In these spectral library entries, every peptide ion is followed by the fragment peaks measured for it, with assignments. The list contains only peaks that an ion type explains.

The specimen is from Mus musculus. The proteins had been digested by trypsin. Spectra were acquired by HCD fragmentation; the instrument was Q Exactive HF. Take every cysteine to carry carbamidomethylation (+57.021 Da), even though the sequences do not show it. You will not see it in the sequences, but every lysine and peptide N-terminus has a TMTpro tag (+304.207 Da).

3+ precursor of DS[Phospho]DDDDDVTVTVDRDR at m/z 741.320
x=158.093 y=7.4 "y1-NH3" | x=173.129 y=17.5 "int(VT-CO)"
x=175.119 y=100.0 "y1" | x=201.124 y=12.4 "int(VT)"
x=223.628 y=40.6 "y3(2+)" | x=231.062 y=9.9 "int(DD)"
x=272.136 y=18.6 "y2-H2O" | x=290.146 y=16.7 "y2"
x=305.215 y=12.6 "whole tag" | x=346.088 y=11.6 "int(DDD)"
x=420.242 y=26.7 "b1" | x=428.237 y=29.2 "y3-H2O"
x=429.221 y=12.1 "y3-NH3" | x=446.248 y=11.8 "y3"
x=461.115 y=7.4 "int(DDDD)" | x=481.257 y=8.5 "y8(2+)"
x=489.264 y=10.9 "b2-H3PO4" | x=521.787 y=6.5 "y9-H2O(2+)"
x=530.792 y=49.4 "y9(2+)" | x=544.249 y=8.8 "y4-NH3"
x=588.305 y=24.5 "y10(2+)" | x=604.290 y=22.2 "b3-H3PO4"
x=643.317 y=8.3 "y5-NH3" | x=645.819 y=20.2 "y11(2+)"
x=703.332 y=23.6 "y12(2+)" | x=708.661 y=9.0 "prec-H3PO4(3+)"
x=719.318 y=19.3 "b4-H3PO4" | x=743.381 y=8.7 "y6-H2O"
x=744.364 y=27.7 "y6-NH3" | x=760.846 y=21.6 "y13(2+)"
x=834.346 y=11.0 "b5-H3PO4" | x=843.432 y=11.1 "y7-NH3"
x=852.871 y=6.7 "y15-H3PO4(2+)" | x=944.481 y=14.7 "y8-NH3"
x=949.372 y=8.6 "b6-H3PO4" | x=1064.399 y=20.3 "b7-H3PO4"
Match probability: 99%